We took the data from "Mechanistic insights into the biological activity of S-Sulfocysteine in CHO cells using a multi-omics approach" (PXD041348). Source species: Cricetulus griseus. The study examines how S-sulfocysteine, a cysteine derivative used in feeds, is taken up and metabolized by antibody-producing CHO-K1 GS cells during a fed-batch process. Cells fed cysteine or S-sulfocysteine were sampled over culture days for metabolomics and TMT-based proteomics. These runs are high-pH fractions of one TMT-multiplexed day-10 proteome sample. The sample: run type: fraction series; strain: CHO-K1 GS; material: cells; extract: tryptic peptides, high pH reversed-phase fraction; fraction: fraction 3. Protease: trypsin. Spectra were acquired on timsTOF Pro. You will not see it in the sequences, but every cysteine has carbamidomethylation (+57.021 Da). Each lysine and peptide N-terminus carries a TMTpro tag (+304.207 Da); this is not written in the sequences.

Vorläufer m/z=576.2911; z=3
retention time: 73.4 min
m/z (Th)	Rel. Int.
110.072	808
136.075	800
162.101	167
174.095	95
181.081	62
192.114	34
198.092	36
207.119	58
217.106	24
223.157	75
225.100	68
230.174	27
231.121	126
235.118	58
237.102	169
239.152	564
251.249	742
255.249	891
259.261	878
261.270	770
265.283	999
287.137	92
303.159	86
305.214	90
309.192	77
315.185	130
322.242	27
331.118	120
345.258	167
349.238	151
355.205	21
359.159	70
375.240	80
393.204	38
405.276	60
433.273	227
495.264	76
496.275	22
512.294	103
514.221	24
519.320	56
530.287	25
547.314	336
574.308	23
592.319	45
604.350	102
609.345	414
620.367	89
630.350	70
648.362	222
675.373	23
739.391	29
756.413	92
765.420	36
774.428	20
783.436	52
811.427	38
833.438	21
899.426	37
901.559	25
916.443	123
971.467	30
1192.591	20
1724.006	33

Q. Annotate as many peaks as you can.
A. 110.072 is imm H; 136.075 is imm Y; 305.214 is tag ion; 405.276 is a1; 433.273 is b1; 495.264 is y4-NH3; 512.294 is y4; 519.320 is a2; 530.287 is b2-NH3; 547.314 is b2; 592.319 is y5-NH3; 609.345 is y5; 620.367 is a3; 630.350 is b3-H2O; 648.362 is b3; 739.391 is y6-NH3; 756.413 is y6; 783.436 is a4; 811.427 is b4; 899.426 is y7-NH3; 916.443 is y7; 971.467 is b5

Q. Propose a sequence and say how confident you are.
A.
1. QNTYCFPHSLR (99%)

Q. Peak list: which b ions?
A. b1, b2, b3, b4 and b5.

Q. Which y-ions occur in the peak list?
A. y4, y5, y6 and y7.